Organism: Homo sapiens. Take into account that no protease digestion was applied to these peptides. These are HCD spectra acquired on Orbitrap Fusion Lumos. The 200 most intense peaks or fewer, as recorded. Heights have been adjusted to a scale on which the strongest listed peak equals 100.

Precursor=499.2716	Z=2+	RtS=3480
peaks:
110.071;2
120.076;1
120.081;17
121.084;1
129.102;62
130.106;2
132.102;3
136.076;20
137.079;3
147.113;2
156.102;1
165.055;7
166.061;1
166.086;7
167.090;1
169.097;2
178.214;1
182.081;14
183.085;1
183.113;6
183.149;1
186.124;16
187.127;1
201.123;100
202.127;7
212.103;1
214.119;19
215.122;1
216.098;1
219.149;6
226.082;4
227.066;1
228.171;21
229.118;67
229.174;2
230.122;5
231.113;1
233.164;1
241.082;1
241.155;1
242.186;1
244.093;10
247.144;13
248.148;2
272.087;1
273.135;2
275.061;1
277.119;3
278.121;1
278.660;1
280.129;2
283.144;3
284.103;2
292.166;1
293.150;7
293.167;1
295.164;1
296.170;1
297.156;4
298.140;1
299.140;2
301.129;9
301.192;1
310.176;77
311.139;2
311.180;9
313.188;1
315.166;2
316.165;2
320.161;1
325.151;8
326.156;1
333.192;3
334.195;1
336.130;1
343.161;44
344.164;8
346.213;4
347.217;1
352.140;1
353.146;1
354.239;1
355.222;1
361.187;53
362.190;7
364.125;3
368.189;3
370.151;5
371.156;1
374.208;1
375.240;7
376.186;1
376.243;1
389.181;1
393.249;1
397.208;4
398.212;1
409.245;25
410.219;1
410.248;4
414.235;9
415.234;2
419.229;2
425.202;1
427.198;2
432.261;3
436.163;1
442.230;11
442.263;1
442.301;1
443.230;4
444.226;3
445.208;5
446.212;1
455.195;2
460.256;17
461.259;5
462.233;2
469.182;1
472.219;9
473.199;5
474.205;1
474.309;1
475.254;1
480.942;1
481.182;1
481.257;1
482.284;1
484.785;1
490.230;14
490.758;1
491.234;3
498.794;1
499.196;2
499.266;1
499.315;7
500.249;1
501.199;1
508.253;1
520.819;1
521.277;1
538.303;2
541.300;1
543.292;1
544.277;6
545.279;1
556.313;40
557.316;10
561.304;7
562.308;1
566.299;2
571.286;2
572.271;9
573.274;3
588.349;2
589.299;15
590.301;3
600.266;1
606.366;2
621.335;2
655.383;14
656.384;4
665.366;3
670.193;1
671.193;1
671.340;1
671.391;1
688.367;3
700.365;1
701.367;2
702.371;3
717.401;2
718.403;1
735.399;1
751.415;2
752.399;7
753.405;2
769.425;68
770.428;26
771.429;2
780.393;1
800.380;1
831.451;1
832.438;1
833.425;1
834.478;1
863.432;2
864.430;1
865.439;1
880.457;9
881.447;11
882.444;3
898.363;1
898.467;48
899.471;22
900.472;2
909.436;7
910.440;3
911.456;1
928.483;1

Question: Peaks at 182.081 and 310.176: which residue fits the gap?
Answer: Gap: 128.095 | Match: lysine (K) | Residue mass: 128.095

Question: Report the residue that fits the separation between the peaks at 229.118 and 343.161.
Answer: That is a gap of 114.043, so it matches asparagine (N) (residue mass 114.043).

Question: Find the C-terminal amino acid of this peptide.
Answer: Y, that is, tyrosine.

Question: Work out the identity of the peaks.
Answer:
mz,ion
182.081,y1 +Y
310.176,y2 +K
409.245,y3 +V
556.313,y4 +F
278.660,y4^2+
655.383,y5 +V
769.425,y6 +N
898.467,y7 +E
229.118,b2 +VE
343.161,b3 +N
442.230,b4 +V
589.299,b5 +F
688.367,b6 +V
292.166,y2-H2O
293.150,y2-NH3
538.303,y4-H2O
752.399,y6-NH3
880.457,y7-H2O
881.447,y7-NH3
325.151,b3-H2O
425.202,b4-NH3
571.286,b5-H2O
572.271,b5-NH3
671.340,b6-NH3
201.123,a2
315.166,a3
414.235,a4
561.304,a5
490.758,prec-NH3^2+
186.124,int. NV-CO
214.119,int. NV
216.098,int. EN-CO
219.149,int. VF-CO
226.082,int. EN-H2O
228.171,int. VK
244.093,int. EN
247.144,int. VF
346.213,int. VFV
361.187,int. NVF
375.240,int. FVK
460.256,int. NVFV
474.309,int. VFVK
490.230,int. ENVF
120.081,imm F
136.076,imm Y
121.084,imm F iso1
137.079,imm Y iso1
183.085,y1 iso1
187.127,int. NV-CO iso1
202.127,a2 iso1
215.122,int. NV iso1
229.174,int. VK iso1
230.122,b2 iso1
248.148,int. VF iso1
311.180,y2 iso1
326.156,b3-H2O iso1
344.164,b3 iso1
347.217,int. VFV iso1
362.190,int. NVF iso1
376.243,int. FVK iso1
410.248,y3 iso1
415.234,a4 iso1
443.230,b4 iso1
461.259,int. NVFV iso1
491.234,int. ENVF iso1
557.316,y4 iso1
562.308,a5 iso1
573.274,b5-NH3 iso1
590.301,b5 iso1
656.384,y5 iso1
753.405,y6-NH3 iso1
770.428,y6 iso1
771.429,y6 iso2
882.444,y7-NH3 iso1
899.471,y7 iso1
900.472,y7 iso2

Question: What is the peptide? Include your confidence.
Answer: VENVFVKY (prob. 99%)